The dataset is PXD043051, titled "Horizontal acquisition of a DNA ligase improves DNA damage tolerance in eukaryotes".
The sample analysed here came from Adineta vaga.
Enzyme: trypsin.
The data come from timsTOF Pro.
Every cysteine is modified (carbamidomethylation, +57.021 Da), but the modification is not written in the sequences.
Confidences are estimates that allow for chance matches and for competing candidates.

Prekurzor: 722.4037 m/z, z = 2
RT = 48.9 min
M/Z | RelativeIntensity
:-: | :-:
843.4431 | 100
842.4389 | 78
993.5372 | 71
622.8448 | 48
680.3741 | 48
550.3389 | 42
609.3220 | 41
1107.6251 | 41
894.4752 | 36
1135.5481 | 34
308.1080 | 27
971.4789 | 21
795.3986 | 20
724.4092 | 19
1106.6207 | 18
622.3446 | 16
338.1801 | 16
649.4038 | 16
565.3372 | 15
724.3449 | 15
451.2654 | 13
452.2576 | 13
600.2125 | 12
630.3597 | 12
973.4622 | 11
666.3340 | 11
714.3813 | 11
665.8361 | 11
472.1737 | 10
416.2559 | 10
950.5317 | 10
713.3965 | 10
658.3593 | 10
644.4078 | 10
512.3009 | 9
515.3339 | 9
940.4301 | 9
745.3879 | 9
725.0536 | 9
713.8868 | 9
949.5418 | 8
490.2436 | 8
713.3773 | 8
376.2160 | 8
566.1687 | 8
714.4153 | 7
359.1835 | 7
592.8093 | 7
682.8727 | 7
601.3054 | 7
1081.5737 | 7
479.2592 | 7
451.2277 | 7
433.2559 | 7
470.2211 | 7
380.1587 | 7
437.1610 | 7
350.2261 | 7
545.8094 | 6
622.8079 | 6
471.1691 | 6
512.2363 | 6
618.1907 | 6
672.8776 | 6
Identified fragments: 993.5372 y9, 680.3741 y6, 550.3389 b5, 894.4752 y8, 795.3986 y7, 1106.6207 y10, 622.3446 y11 2+, 338.1801 b3, 649.4038 b6, 451.2654 b4, 713.3965 p-H2O 2+, 713.8868 p-NH3 2+, 433.2559 b4-H2O, 672.8776 y12 2+
Peptide call: VTHLVVDSSAFIR
Chance of being right: 0.99
Modifications: none
Monoisotopic mass: 1442.7882 Da
Precursor error: +3.2 ppm
Matched intensity: 30%
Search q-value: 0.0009
Precursor neutral mass: 1442.793 Da
Stretches of unproven order: S8-R13
Further peaks fit a co-eluting peptide: FCYEPDDVIQR (2+, m/z 721.33): 308.1080 b2, 471.1691 b3, 515.3339 y4, 600.2125 b4, 630.3597 y5, 745.3879 y6, 842.4389 y7, 971.4789 y8